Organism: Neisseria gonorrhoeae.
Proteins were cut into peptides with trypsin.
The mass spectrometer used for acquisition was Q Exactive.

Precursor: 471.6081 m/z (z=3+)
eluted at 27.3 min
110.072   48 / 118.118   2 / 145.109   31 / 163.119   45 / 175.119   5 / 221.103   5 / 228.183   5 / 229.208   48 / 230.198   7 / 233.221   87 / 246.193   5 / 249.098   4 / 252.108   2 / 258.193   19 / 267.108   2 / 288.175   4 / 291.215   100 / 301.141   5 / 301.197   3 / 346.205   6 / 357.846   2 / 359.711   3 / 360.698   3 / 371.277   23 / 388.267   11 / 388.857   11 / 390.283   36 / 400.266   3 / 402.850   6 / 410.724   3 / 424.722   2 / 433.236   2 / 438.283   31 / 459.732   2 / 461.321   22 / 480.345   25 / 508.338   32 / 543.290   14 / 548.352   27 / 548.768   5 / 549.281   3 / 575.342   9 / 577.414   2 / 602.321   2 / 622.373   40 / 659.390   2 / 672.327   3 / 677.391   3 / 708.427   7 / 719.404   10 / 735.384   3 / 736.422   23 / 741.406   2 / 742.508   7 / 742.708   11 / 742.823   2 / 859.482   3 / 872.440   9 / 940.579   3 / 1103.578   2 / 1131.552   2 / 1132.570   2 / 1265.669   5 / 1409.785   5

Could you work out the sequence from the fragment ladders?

The precursor's neutral mass is 1411.802 Da, given m/z 471.6081 and charge 3+.

y ions: C-terminus first, starting mass water plus a proton (19.018):
y1 291.215: +272.197 = K(+144.10)
y2 390.283: +99.068 = V
y3 461.321: +71.038 = A
y4 548.352: +87.031 = S
y5 677.391: +129.039 = E
The gap from the last y ion to the whole peptide (MH+) is 735.42, which corresponds to residues left unassigned

b-ion ladder, read starting at the N-terminus, from a single proton (1.007):
b1 258.193: +257.186 = L/I with the terminal +144.10
b2 371.277: +113.084 = L/I
b3 508.338: +137.061 = H
b4 622.373: +114.035 = N
b5 736.422: +114.049 = N

The peptide that matches is (+144.10)-LIHNNESAVK(+144.10), with a calculated mass of 1411.803 Da. These steps cannot tell L from I.

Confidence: near certain, 99%
Labelled peaks: y1 291.215, y2 390.283, y3 461.321, y4 548.352, y5 677.391, b1 258.193, b2 371.277, b3 508.338, b4 622.373, b5 736.422, b6++ 433.236, y5-H2O 659.390, b5-H2O++ 359.711, b6-NH3++ 424.722, a1 230.198, a3 480.345, a5 708.427, internal HN 252.108, H immonium 110.072, intact tag 145.109